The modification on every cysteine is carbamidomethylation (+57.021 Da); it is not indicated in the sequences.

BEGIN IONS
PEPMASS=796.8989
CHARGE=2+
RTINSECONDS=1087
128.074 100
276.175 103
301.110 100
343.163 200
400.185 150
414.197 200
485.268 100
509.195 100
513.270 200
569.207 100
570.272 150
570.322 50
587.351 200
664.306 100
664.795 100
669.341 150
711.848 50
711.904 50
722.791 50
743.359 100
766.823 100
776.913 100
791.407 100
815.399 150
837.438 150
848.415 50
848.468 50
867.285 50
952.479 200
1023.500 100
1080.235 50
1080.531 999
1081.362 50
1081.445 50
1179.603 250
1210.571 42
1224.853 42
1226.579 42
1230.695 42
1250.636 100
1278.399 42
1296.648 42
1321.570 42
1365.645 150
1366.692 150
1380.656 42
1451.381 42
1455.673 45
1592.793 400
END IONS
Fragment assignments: 587.351 (y5); 837.438 (y7); 952.479 (y8); 1023.500 (y9); 1080.531 (y10); 1179.603 (y11); 1250.636 (y12); 1365.645 (y13); 343.163 (b3); 414.197 (b4); 513.270 (b5); 570.322 (y5-NH3); 485.268 (a5); 1592.793 (parent); 400.185 (NDAV internal)
Suggested sequence: LNDAVGADSYPTLTR
ID confidence: confident, 99%
Other possibilities: none
Formula: C68H109N19O25 | Theoretical neutral mass: 1591.7842 Da | Precursor error: -0.6 ppm | Matched intensity: 57% | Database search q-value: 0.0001 | Precursor neutral mass: 1591.783 Da

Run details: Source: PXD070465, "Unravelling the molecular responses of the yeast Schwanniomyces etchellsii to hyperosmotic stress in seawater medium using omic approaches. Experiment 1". Conditions of this sample: organism: Schwanniomyces etchellsii; strain: CECT 11406; material: yeast cells. Protein cleavage by trypsin. Instrument | TripleTOF 6600+.